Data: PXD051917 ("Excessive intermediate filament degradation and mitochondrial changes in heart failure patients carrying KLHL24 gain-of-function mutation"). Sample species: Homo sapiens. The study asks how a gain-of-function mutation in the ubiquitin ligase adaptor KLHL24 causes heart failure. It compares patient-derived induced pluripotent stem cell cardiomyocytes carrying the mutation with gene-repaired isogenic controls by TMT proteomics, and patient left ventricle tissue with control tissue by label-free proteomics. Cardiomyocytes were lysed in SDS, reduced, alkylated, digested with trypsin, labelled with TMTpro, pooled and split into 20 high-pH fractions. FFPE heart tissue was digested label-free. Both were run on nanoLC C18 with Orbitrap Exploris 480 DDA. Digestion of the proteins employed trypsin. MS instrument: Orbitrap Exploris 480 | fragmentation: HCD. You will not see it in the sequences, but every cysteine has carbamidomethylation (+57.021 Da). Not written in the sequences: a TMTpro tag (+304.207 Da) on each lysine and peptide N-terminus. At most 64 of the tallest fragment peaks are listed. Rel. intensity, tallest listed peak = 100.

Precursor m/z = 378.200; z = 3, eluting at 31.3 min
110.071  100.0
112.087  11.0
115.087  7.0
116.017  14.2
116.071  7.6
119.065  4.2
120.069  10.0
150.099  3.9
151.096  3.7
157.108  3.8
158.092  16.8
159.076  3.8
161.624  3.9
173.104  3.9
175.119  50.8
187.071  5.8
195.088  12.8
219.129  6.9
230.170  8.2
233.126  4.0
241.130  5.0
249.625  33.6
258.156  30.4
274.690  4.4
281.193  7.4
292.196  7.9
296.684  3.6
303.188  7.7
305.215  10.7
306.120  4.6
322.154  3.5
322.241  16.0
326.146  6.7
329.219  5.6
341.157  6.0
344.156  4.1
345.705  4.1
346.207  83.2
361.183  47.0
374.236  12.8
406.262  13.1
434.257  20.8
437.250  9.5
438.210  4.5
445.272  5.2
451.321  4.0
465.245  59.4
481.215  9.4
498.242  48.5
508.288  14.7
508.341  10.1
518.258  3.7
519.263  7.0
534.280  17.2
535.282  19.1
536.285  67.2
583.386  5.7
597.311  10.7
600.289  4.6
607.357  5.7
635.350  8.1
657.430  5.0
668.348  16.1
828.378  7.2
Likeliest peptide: CAVHGER, near certain
Modified residues: only the fixed ones; Molecular formula: C40[13C]7H78N14[15N]2O14S; Monoisotopic mass: 1131.5780 Da; Bonds covered: 5 of 6; Source protein: E3 ubiquitin-protein ligase TRIM21 (TRIM21, P19474); Species: Homo sapiens; Neutral mass: 1131.578 Da
Marked peaks:
* 175.119 = y1+
* 361.183 = y3+
* 498.242 = y4+
* 249.625 = y4++
* 597.311 = y5+
* 668.348 = y6+
* 465.245 = b1+
* 536.285 = b2+
* 635.350 = b3+
* 157.108 = y1-H2O+
* 158.092 = y1-NH3+
* 344.156 = y3-NH3+
* 481.215 = y4-NH3+
* 437.250 = a1+
* 508.288 = a2+
* 607.357 = a3+
* 159.076 = GE-CO internal
* 187.071 = GE internal
* 195.088 = HG internal
* 110.071 = imm(H)
* 112.087 = imm(R-NH3)
* 305.215 = tag ion